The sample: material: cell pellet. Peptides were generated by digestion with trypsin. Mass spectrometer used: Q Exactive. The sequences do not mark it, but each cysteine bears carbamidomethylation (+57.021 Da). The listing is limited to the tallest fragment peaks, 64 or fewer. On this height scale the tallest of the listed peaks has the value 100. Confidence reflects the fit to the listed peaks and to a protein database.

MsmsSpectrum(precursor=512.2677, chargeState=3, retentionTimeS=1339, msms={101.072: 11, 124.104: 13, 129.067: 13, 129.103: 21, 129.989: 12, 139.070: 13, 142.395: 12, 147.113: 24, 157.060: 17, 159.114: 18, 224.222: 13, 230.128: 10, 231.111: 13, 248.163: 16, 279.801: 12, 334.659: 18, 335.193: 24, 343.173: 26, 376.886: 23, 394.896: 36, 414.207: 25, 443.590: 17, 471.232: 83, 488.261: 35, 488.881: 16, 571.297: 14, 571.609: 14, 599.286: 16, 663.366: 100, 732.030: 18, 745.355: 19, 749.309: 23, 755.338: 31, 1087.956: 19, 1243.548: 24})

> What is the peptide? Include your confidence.
RGEAGQSSVGGTISTK
Estimated confidence: 99%

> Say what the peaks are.
101.07 → imm(Q)
129.07 → internal-AG
129.10 → y1-H2O
147.11 → y1
248.16 → y2
334.66 → b7-H2O²⁺
335.19 → y3
343.17 → b3
414.21 → b4
471.23 → b5
571.30 → a6
599.29 → b6
663.37 → y7
755.34 → b8-H2O

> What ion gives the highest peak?
You are looking at y7 at m/z 663.366, which corresponds to the last 7 residues (GGTISTK), charge 1+.

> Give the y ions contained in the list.
y1, y2, y3 and y7.

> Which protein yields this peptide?
AB hydrolase-1 domain-containing protein (HMPREF9195_00587, A0AA87TFS0, Treponema medium), residues 139 to 154.

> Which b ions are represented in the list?
b3, b4, b5 and b6.